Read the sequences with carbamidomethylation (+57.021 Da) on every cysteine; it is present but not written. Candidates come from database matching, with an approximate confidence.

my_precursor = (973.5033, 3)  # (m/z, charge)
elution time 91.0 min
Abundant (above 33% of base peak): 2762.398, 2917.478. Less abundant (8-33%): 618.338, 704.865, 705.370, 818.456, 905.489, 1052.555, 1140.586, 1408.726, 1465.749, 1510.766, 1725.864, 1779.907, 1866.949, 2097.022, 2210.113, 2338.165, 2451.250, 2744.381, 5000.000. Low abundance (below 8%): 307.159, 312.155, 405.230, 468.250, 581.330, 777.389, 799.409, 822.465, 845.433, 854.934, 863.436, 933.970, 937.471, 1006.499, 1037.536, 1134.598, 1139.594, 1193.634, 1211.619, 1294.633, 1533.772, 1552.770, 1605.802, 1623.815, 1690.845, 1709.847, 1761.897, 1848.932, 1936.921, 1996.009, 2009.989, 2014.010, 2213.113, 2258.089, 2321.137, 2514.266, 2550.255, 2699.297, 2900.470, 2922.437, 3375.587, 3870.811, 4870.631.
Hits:
* GVPDVIQISHFPYGPTASFSLSNVVMR (0.99)
Mods: none; Calculated monoisotopic mass: 2917.4796 Da; Matched intensity: 72%; Bond coverage: 18 of 26; Measured neutral mass: 2917.488 Da; Order not fixed by the main ion series: G1-V2, P3-V5, H10-F11, P12-Y13, P15-T16, N23-V24, V25-M26
Fragment annotation: 312.155 is internal VPD; 405.230 is y3; 468.250 is b5; 581.330 is b6; 618.338 is y5; 704.865 is y13^2+; 705.370 is y6; 818.456 is y7; 822.465 is b8; 854.934 is b16^2+; 863.436 is y16^2+; 905.489 is y8; 933.970 is b18^2+; 1052.555 is y9; 1139.594 is y10; 1193.634 is b11; 1408.726 is y13; 1465.749 is y14; 1510.766 is b14; 1690.845 is b16-H2O; 1725.864 is y16; 1761.897 is b17-H2O; 1779.907 is b17; 1848.932 is b18-H2O; 1866.949 is b18; 1996.009 is b19-H2O; 2009.989 is y18; 2014.010 is b19; 2097.022 is y19; 2210.113 is y20; 2321.137 is y21-NH3; 2338.165 is y21; 2451.250 is y22; 2514.266 is b24; 2744.381 is b26; 2762.398 is y25

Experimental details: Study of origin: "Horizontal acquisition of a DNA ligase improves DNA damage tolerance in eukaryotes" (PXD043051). The biological material was derived from Adineta vaga. The sample: material: whole animal soluble protein extract. Proteolytic enzyme: trypsin. The mass spectrometer was timsTOF Pro.